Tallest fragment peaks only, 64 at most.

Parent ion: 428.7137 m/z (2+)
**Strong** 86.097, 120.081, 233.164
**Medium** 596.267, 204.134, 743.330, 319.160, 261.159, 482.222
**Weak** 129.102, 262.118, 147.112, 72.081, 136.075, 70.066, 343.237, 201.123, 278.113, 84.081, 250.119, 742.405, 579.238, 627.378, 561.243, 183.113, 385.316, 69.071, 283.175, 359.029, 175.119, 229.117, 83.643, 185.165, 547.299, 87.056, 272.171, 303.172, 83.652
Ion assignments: [(147.112, "y1"), (204.134, "y2"), (319.160, "y3"), (482.222, "y4"), (596.267, "y5"), (743.330, "y6"), (261.159, "b2"), (129.102, "y1-H2O"), (579.238, "y5-NH3"), (233.164, "a2"), (250.119, "internal-NY-CO"), (262.118, "internal-FN"), (278.113, "internal-NY"), (84.081, "imm K-NH3"), (86.097, "imm L/I"), (87.056, "imm N"), (120.081, "imm F"), (136.075, "imm Y")]
Peptide candidates:
1) IFNYDGK | 0.99
Modified residues: none; Formula: C40H57N9O12; Intensity explained: 85%; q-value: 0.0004; Measured neutral mass: 855.413 Da; Residues whose order the peaks leave open: none

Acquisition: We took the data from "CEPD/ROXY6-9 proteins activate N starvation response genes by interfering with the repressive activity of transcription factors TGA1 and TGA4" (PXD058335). Species sampled: Arabidopsis thaliana. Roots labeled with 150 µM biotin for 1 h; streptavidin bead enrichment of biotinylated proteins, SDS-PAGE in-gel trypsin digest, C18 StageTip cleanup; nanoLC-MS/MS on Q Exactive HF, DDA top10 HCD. Proteolysis: trypsin. MS instrument: Q Exactive HF. Note that fragments of known charge are reported as if singly charged.